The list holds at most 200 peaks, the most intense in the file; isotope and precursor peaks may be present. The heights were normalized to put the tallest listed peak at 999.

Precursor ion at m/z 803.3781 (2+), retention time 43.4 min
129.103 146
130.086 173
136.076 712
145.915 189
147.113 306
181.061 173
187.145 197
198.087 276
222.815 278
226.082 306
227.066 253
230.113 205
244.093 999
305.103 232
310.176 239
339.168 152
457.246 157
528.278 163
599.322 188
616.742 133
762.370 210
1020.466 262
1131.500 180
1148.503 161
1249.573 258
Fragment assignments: 129.10 y(1)-H2O, 130.09 y(1)-NH3, 136.08 imm Y, 147.11 y(1), 226.08 b(2)-H2O, 227.07 b(2)-NH3, 230.11 internal TQ, 244.09 b(2), 310.18 y(2), 339.17 b(3)-H2O, 457.25 y(3), 528.28 y(4), 599.32 y(5), 762.37 y(6), 1020.47 y(8), 1131.50 b(10)-H2O, 1249.57 y(10)
Peptide call: QDITQEEYAAFYK
Estimated probability: 99%
Next best: none close
Mods: none
Intensity explained: 75%
Organism: Sordaria macrospora
Neutral mass: 1604.742 Da

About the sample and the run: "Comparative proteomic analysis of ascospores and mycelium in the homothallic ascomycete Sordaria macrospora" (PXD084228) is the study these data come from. The material is from Sordaria macrospora. Sample details: genotype: wild type; medium: SWG medium. For digestion, trypsin was used. Peptides were fragmented with HCD and the spectra were recorded on Q Exactive HF.